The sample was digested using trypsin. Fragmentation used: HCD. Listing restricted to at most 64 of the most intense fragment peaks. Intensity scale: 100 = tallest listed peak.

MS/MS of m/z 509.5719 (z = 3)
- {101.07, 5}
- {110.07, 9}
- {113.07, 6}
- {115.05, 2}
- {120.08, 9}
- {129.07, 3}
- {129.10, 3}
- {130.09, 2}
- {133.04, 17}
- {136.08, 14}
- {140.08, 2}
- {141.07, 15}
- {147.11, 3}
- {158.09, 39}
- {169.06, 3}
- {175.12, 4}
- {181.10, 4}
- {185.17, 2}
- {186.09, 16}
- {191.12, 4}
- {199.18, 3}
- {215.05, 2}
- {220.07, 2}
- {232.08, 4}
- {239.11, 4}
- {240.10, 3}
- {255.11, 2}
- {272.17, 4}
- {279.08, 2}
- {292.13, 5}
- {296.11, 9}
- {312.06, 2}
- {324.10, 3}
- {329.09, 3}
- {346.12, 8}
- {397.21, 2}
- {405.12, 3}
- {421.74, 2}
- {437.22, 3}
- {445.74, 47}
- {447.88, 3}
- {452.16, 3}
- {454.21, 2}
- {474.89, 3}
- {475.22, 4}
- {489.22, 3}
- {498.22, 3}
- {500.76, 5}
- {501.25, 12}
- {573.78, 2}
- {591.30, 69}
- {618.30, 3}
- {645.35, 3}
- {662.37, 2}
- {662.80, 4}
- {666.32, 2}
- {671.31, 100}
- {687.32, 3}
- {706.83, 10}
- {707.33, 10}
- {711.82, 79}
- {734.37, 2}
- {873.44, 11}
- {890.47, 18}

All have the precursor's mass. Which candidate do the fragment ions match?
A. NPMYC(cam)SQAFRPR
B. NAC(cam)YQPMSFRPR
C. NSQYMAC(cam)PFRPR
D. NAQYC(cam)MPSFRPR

Candidate B. b and y ions that find a matching peak: 3 for A, 11 for B, 3 for C and 8 for D.

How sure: 99%
Assigned peaks: 101.07 -> imm(Q); 120.08 -> imm(F); 133.04 -> imm(C(cam)); 136.08 -> imm(Y); 158.09 -> a2; 169.06 -> b2-NH3; 175.12 -> y1; 186.09 -> b2; 232.08 -> internal AC(cam); 272.17 -> y2; 292.13 -> internal YQ; 296.11 -> internal C(cam)Y-CO; 324.10 -> internal C(cam)Y; 329.09 -> b3-NH3; 346.12 -> b3; 397.21 -> y6++; 437.22 -> y7-NH3++; 445.74 -> y7++; 447.88 -> y10+++; 452.16 -> internal C(cam)YQ; 500.76 -> y8-H2O++; 501.25 -> y8-NH3++; 591.30 -> y9++; 645.35 -> y5-NH3; 662.37 -> y5; 662.80 -> y10-NH3++; 671.31 -> y10++; 706.83 -> y11++; 707.33 -> y11++ isotope; 873.44 -> y7-NH3; 890.47 -> y7